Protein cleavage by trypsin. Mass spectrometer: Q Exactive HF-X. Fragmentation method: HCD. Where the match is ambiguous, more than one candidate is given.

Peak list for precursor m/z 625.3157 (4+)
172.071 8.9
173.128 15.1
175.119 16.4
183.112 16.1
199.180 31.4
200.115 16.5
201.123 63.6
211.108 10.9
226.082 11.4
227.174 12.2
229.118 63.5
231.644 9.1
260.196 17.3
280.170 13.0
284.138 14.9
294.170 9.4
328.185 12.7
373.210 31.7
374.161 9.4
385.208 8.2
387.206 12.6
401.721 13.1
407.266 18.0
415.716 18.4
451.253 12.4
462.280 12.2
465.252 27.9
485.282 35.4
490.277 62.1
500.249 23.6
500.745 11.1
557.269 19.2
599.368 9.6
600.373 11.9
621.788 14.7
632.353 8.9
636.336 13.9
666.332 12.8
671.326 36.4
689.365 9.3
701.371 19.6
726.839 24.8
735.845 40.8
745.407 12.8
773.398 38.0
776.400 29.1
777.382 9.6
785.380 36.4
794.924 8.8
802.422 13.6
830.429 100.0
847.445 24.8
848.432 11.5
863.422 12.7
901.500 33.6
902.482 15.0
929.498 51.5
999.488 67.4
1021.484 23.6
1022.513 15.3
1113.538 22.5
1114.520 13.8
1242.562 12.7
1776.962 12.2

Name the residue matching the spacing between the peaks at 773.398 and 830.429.
Difference 57.031, in line with glycine (G) (residue mass 57.021).

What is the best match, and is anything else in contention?
* GRLYPWGVVEVENPEHNDFLK (confidence 99%)

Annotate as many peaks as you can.
830.429 b7, 999.488 y8, 201.123 int. VE-28, 229.118 int. VE, 490.277 b4, 929.498 b8, 735.845 y12(2+), 773.398 b6, 785.380 y13(2+), 671.326 y11(2+), 901.500 a8, 465.252 b8(2+), 726.839 y12-18(2+), 500.249 y8(2+), 1113.538 y9, 557.269 y9(2+), 415.716 b7(2+), 407.266 y3, 260.196 y2, 284.138 int. PW, 621.788 y10(2+), 636.336 y5, 328.185 int. VVE, 1242.562 y10, 863.422 b15(2+), 387.206 b6(2+), 462.280 a4, 211.108 int. VE-18, 294.170 b5(2+), 385.208 int. GVVE

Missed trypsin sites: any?
Cleavage did not occur after R2; the total is 1.

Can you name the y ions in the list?
y2, y3, y5, y8, y9, y10, y11, y12 and y13.

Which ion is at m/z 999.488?
The m/z 999.488 peak is y8, meaning the last 8 residues (PEHNDFLK), charge 1+.